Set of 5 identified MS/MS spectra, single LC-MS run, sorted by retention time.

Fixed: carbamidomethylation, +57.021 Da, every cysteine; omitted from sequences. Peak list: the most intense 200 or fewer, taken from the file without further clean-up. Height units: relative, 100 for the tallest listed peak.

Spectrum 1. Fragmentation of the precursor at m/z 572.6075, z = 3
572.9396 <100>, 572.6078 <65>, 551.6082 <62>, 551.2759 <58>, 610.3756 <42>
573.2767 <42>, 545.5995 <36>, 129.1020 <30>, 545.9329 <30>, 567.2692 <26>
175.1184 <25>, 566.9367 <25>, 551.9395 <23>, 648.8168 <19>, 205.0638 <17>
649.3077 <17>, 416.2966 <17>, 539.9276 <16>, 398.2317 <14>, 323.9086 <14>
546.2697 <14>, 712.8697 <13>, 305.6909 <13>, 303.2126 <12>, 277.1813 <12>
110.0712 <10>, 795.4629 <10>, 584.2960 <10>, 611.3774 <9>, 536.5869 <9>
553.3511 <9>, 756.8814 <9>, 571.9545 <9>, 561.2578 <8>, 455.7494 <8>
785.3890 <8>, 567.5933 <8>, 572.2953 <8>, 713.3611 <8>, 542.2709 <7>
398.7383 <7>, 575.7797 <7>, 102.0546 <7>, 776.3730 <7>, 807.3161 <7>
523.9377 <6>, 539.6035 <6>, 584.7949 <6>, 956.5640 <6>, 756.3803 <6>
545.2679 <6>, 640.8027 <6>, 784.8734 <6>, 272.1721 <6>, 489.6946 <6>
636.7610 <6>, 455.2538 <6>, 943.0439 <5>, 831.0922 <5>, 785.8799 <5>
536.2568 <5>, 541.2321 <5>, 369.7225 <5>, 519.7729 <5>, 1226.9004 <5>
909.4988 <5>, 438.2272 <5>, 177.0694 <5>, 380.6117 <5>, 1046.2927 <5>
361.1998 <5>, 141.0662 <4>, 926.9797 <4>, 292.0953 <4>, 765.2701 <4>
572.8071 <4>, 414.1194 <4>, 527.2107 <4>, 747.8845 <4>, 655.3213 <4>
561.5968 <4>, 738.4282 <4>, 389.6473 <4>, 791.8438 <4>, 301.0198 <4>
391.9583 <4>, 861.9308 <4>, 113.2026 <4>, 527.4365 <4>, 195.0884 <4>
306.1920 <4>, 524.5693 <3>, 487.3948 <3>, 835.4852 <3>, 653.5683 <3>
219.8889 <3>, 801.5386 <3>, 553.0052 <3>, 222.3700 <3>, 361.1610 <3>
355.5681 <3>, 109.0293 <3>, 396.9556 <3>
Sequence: M(ox)GSKEEENGQGHLKR
Certainty: confident
Mods: oxidation on M1; Chemical formula: C68H114N24O26S; Matched intensity: 63%; From protein: Phosphorylated adapter RNA export protein (PHAX, Q9H814); Observed mass: 1714.801 Da; Residues whose order the peaks leave open: M1-G2
Ion assignments: precursor+++ iso1 572.94 | precursor+++ 572.61 | precursor-CH4SO+++ iso1 551.61 | precursor-CH4SO+++ 551.28 | y5 610.38 | precursor+++ iso2 573.28 | precursor-NH3+++ iso1 567.27 | y1 175.12 | precursor-NH3+++ 566.94 | precursor-CH4SO+++ iso2 551.94 | y11++ 648.82 | b2 205.06 | y3 416.30 | y7++ 398.23 | y12++ 712.87 | y5++ 305.69 | y2 303.21 | y4++ 277.18 | H immonium 110.07 | y7 795.46 | y10++ 584.30 | y5 iso1 611.38 | y4 553.35 | y13++ iso1 756.88 | y10-NH3++ 575.78 | E immonium 102.05 | y14-NH3++ 776.37 | b7 807.32 | y10++ iso1 584.79 | y13++ 756.38 | b9++ 489.69 | y8++ 455.25 | y6++ 369.72 | y9++ 519.77 | y8 909.50 | a2 177.07 | b2-CH4SO 141.07 | b3 292.10 | y6 738.43 | GH internal 195.09 | y5++ iso1 306.19

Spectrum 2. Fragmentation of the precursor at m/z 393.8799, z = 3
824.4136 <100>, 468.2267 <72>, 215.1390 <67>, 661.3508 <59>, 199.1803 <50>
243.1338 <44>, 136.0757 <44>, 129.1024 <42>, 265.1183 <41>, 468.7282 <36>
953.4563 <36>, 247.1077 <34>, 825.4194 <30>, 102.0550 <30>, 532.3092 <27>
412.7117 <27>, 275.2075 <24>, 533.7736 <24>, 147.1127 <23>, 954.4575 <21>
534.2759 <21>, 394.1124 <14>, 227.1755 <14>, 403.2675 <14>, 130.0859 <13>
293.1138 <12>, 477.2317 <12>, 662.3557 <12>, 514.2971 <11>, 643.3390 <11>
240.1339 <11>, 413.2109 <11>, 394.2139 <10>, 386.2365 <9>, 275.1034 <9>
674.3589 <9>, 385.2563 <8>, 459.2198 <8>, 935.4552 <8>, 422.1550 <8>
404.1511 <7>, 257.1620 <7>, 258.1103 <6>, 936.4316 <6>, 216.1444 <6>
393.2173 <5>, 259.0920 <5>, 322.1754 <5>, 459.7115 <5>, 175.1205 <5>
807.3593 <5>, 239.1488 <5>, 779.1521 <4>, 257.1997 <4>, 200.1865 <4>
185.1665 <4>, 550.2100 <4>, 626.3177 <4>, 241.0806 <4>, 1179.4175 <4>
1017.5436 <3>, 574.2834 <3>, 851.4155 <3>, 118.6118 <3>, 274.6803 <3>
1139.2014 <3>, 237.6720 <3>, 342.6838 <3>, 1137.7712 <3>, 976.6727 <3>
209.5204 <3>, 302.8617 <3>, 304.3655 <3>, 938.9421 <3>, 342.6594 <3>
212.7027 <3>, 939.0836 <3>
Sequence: ILEYEEQKK
Certainty: confident
Mods: none; Chemical formula: C53H86N12O18; Matched intensity: 83%; From protein: DENN domain-containing protein 2D (DENND2D, Q9H6A0); Observed mass: 1178.618 Da; Residues whose order the peaks leave open: none
Ion assignments: y6 824.41 | y7-H2O++ 468.23 | LE-CO internal 215.14 | y5 661.35 | a2 199.18 | LE internal 243.13 | Y immonium 136.08 | y1-H2O 129.10 | EY-CO internal 265.12 | y7-H2O++ iso1 468.73 | y7 953.46 | y6 iso1 825.42 | E immonium 102.06 | y4 532.31 | y6++ 412.71 | y2 275.21 | y8++ 533.77 | y1 147.11 | y7 iso1 954.46 | y8++ iso1 534.28 | b2 227.18 | y3 403.27 | y1-NH3 130.09 | EY internal 293.11 | y7++ 477.23 | y5 iso1 662.36 | y4-H2O 514.30 | y5-H2O 643.34 | y6++ iso1 413.21 | y3-NH3 386.24 | EY-H2O internal 275.10 | y3-H2O 385.26 | EYE internal 422.16 | QK internal 257.16 | EQ internal 258.11 | y7-NH3 936.43 | LE-CO internal iso1 216.14 | EE internal 259.09 | y5-H2O++ 322.18 | YEEQ internal 550.21 | EE-H2O internal 241.08

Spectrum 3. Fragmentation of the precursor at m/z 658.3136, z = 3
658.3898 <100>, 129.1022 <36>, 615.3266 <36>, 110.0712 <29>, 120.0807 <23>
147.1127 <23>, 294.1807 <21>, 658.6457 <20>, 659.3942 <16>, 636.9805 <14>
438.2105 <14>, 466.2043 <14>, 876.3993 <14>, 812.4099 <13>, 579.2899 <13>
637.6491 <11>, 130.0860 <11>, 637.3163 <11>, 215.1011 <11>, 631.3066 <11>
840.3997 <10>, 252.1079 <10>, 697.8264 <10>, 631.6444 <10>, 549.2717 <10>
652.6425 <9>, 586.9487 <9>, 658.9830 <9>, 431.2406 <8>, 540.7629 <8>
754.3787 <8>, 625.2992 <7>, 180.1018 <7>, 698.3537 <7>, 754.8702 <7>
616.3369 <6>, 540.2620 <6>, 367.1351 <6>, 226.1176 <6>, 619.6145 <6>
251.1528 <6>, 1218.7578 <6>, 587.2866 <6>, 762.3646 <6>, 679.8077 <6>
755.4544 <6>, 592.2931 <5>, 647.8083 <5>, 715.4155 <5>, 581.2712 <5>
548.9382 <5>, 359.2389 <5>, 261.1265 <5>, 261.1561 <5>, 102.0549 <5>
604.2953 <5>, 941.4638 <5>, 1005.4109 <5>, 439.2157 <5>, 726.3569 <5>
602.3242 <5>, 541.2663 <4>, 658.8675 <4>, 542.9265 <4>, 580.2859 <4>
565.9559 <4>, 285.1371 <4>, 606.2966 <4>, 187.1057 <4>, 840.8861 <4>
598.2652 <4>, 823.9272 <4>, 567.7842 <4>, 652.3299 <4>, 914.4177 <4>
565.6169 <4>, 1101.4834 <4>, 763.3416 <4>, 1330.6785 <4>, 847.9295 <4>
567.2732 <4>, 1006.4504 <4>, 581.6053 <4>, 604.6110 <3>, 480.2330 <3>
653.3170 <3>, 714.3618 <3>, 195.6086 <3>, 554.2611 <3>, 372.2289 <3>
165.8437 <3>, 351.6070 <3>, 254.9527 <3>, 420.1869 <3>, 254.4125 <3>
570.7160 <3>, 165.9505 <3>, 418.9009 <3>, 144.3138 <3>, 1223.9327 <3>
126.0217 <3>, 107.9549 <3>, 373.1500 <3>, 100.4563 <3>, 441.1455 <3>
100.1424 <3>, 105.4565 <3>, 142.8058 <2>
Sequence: VDNHLFNKENM(ox)PSHFK
Certainty: confident
Mods: oxidation on M11; Chemical formula: C87H129N25O26S; Matched intensity: 52%; From protein: Phosphatidylinositol 5-phosphate 4-kinase type-2 alpha (PIP4K2A, P48426); Observed mass: 1971.919 Da; Residues whose order the peaks leave open: V1-D2, K8-E9, P12-S13
Ion assignments: y1-H2O 129.10 | y5 615.33 | H immonium 110.07 | F immonium 120.08 | y1 147.11 | y2 294.18 | precursor-CH4SO+++ 636.98 | a4 438.21 | b4 466.20 | y7 876.40 | a7 812.41 | b5 579.29 | precursor-CH4SO+++ iso2 637.65 | y1-NH3 130.09 | precursor-CH4SO+++ iso1 637.32 | b2 215.10 | b7 840.40 | NH internal 252.11 | y11++ 697.83 | b9++ 549.27 | precursor-NH3+++ 652.64 | y14+++ 586.95 | y3 431.24 | b9-NH3++ 540.76 | y12++ 754.38 | b9-H2O++ 540.26 | DNH internal 367.14 | y14+++ iso1 587.29 | y6 762.36 | b11++ 679.81 | y13+++ 548.94 | E immonium 102.05 | a4 iso1 439.22 | b6 726.36 | b9-NH3++ iso1 541.27 | HF internal 285.14 | b10++ 606.30 | a2 187.11 | b13-NH3++ 763.34 | y9++ 567.27

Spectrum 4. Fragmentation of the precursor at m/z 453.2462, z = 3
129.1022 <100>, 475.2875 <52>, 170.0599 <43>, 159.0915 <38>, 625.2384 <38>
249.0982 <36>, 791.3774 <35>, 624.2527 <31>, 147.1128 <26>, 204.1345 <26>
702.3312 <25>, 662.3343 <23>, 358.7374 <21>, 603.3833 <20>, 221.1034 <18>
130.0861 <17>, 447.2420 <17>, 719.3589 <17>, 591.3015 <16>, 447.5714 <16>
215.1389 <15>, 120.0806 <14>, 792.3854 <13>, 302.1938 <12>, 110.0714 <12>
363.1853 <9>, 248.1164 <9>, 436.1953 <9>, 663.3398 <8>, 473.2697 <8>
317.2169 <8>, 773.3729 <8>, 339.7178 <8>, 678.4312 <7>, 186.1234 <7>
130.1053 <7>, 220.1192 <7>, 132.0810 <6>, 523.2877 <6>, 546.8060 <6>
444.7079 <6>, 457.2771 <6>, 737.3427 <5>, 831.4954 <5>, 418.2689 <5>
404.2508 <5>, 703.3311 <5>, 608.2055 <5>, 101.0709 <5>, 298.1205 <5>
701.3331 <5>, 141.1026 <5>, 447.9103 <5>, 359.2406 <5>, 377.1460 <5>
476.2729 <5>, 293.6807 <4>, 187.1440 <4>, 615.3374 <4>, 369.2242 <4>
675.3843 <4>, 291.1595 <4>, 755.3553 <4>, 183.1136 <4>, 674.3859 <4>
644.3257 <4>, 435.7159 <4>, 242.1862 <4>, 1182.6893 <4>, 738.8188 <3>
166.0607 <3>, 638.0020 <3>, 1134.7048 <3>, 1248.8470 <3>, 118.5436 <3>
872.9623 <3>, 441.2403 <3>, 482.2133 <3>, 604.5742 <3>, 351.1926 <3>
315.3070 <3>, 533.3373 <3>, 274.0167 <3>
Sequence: QHFNDLKGTLGK
Certainty: confident
Mods: none; Chemical formula: C60H96N18O18; Matched intensity: 56%; From protein: Cytokine receptor-like factor 3 (CRLF3, Q8IUI8); Observed mass: 1356.717 Da; Residues whose order the peaks leave open: none
Ion assignments: y1-H2O 129.10 | y5 475.29 | b5-NH3 625.24 | b2-NH3 249.10 | b5-H2O 624.25 | y1 147.11 | y2 204.13 | y7++ 358.74 | y6 603.38 | y1-NH3 130.09 | precursor-H2O+++ 447.24 | TL internal 215.14 | F immonium 120.08 | y6++ 302.19 | H immonium 110.07 | b2-H2O 248.12 | y9++ 473.27 | y3 317.22 | y2-H2O 186.12 | y1-H2O iso1 130.11 | y10++ 546.81 | y5-H2O 457.28 | b6-H2O 737.34 | y8 831.50 | y4 418.27 | a1 101.07 | y7++ iso1 359.24 | FND internal 377.15 | y6-NH3++ 293.68 | TL-CO internal 187.14 | y11++ 615.34 | b6 755.36 | LK internal 242.19

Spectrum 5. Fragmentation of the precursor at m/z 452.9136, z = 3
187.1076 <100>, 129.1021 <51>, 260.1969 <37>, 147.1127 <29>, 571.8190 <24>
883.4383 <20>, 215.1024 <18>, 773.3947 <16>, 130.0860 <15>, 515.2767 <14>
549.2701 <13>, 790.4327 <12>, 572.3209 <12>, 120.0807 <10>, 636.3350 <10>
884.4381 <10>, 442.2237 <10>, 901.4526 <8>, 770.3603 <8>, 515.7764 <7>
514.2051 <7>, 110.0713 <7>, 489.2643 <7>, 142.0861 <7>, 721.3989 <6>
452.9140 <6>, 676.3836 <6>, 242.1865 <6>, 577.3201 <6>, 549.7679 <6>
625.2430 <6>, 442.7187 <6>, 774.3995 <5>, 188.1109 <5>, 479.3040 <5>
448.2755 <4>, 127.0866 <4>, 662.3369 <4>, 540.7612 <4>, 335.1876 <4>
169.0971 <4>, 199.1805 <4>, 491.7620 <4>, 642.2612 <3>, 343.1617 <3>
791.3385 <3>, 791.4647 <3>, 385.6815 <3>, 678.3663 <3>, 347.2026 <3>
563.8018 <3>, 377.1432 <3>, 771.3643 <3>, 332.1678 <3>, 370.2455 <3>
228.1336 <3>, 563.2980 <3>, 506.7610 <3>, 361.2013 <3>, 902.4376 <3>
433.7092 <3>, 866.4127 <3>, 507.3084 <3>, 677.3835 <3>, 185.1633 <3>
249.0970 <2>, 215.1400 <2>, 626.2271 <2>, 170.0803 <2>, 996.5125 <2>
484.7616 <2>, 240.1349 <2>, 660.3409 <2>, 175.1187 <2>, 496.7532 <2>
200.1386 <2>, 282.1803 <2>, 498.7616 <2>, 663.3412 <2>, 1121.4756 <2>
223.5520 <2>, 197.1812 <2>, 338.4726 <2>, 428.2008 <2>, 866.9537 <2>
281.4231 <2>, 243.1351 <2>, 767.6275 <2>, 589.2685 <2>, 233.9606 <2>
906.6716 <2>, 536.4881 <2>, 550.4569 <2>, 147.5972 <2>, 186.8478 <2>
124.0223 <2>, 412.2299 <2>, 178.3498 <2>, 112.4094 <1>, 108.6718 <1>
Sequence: DVLKQHFNDLK
Certainty: confident
Mods: none; Chemical formula: C61H97N17O18; Matched intensity: 72%; From protein: Cytokine receptor-like factor 3 (CRLF3, Q8IUI8); Observed mass: 1355.719 Da; Residues whose order the peaks leave open: D1-V2
Ion assignments: a2 187.11 | y1-H2O 129.10 | y2 260.20 | y1 147.11 | y9++ 571.82 | y7-H2O 883.44 | b2 215.10 | y6 773.39 | y1-NH3 130.09 | y8++ 515.28 | b9++ 549.27 | y9++ iso1 572.32 | F immonium 120.08 | y5 636.34 | y7-H2O iso1 884.44 | y7-H2O++ 442.22 | y7 901.45 | y8++ iso1 515.78 | HFND internal 514.21 | H immonium 110.07 | y4 489.26 | b6 721.40 | precursor+++ 452.91 | y2-H2O 242.19 | b9++ iso1 549.77 | y7-NH3++ 442.72 | y6 iso1 774.40 | a2 iso1 188.11 | b9-NH3++ 540.76 | b8++ 491.76 | NDL internal 343.16 | FND internal 377.14 | LKQ internal 370.25 | y8-NH3++ 506.76 | b6++ 361.20

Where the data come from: Source organism: Homo sapiens. The digest was prepared with trypsin. Fragmentation method: HCD.